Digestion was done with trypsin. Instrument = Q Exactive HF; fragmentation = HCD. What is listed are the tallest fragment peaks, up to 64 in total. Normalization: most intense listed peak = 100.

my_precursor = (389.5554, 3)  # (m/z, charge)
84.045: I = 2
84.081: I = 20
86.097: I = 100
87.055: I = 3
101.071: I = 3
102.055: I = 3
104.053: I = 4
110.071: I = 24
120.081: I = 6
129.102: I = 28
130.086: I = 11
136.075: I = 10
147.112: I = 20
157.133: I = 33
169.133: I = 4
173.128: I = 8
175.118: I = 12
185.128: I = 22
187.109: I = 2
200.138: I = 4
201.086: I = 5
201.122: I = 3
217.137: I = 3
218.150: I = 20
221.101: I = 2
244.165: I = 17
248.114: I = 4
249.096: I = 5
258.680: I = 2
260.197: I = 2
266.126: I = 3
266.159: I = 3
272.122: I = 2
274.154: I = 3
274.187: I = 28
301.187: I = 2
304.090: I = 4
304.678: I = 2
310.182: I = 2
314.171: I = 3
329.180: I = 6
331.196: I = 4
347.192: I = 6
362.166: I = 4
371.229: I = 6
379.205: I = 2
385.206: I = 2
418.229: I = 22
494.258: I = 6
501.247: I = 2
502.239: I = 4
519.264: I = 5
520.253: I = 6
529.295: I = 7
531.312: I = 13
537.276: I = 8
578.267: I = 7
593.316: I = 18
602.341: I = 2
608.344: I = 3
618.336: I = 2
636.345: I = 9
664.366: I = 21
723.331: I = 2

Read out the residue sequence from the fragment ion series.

The precursor at m/z 389.5554 with charge 3+ has a neutral mass of 1165.644 Da.

Series: y; read from: C-terminus; start: water plus a proton (19.018):
y1 147.112: +128.094 = K
y2 218.150: +71.038 = A
y3 347.192: +129.042 = E
y4 418.229: +71.037 = A
y5 531.312: +113.083 = L/I
Beyond the last y ion, up to the whole peptide (MH+): 635.34 = an open gap

b ions: N-terminus first, starting mass one proton (1.007):
b2 266.126: +265.119 = possibly H + Q
b3 379.205: +113.079 = L/I
b5 537.276: +158.071 = possibly A + S, or G + T
b6 636.345: +99.069 = V

Partial sequence: [265.119 Da]L[158.071 Da]VLAEAK. Any L could be I.

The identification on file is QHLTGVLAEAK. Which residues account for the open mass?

- QH: calculated 265.117, observed 265.119
- TG: calculated 158.069, observed 158.071
Peptide mass: 1165.646 Da (calculated).

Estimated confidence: firm, 99%
Matched peaks:
84.045: Imm-E-H2O
84.081: Imm-K-NH3
86.097: Imm-L/I
101.071: a1
102.055: Imm-E
110.071: Imm-H
129.102: y1-H2O
130.086: y1-NH3
147.112: y1
157.133: internal LA-CO
185.128: internal LA
200.138: y2-H2O
201.086: internal AE
201.122: y2-NH3
218.150: y2
248.114: b2-H2O
249.096: b2-NH3
266.126: b2
266.159: y5++
272.122: internal AEA
314.171: internal LAE
329.180: y3-H2O
347.192: y3
371.229: internal LTGV
379.205: b3
385.206: internal LAEA
418.229: y4
519.264: b5-H2O
520.253: b5-NH3
531.312: y5
537.276: b5
618.336: b6-H2O
636.345: b6